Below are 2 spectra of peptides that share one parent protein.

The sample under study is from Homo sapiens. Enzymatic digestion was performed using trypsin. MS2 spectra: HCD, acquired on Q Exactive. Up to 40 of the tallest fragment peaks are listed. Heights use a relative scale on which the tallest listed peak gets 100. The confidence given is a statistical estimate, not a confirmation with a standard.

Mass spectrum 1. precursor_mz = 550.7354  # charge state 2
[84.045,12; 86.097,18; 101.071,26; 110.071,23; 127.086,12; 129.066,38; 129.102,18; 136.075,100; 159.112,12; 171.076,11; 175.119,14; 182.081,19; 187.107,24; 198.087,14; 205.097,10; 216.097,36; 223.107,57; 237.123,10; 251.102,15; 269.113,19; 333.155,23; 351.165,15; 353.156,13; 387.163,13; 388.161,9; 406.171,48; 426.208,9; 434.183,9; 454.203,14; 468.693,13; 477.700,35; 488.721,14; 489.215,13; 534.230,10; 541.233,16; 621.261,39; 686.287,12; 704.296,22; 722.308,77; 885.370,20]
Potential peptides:
1. AGSYTSQHSY (firm)
Marked peaks: Imm-Q-NH3 at 84.05, a2 at 101.07, Imm-H at 110.07, b2 at 129.07, Imm-Y at 136.08, y1 at 182.08, b3-H2O at 198.09, b3 at 216.10, y2-H2O at 251.10, y2 at 269.11, SQH internal at 353.16, y3-H2O at 388.16, y3 at 406.17, y7-H2O^2 at 434.18, TSQH internal at 454.20, y8-H2O^2 at 477.70, y4 at 534.23, y5 at 621.26, y6-H2O at 704.30, y6 at 722.31, y7 at 885.37

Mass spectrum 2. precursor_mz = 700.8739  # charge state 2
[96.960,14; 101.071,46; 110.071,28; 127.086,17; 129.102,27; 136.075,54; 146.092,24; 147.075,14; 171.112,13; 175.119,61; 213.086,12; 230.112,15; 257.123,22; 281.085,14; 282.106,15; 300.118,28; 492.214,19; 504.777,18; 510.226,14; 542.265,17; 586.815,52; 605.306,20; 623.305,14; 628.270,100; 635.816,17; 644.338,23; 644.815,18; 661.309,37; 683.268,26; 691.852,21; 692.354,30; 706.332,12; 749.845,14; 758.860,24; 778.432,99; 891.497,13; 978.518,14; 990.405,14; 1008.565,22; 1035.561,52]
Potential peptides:
1. IN(deam)HGSLPHLQQR (firm)
Marked peaks: Imm-Q at 101.07, Imm-H at 110.07, y1 at 175.12, b5-H2O at 492.21, b5 at 510.23, y10^2 at 586.82, b6-H2O at 605.31, b6 at 623.31, y11-NH3^2 at 635.82, y11^2 at 644.34, precursor-NH3^2 at 692.35, y6 at 778.43, y9 at 1035.56

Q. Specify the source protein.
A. V-set and immunoglobulin domain-containing protein 8 (VSIG8, P0DPA2).

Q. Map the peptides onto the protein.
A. INHGSLPHLQQR (85-96), AGSYTSQHSY (192-201).

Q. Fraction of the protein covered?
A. 22 of 414 amino acid residues (5%).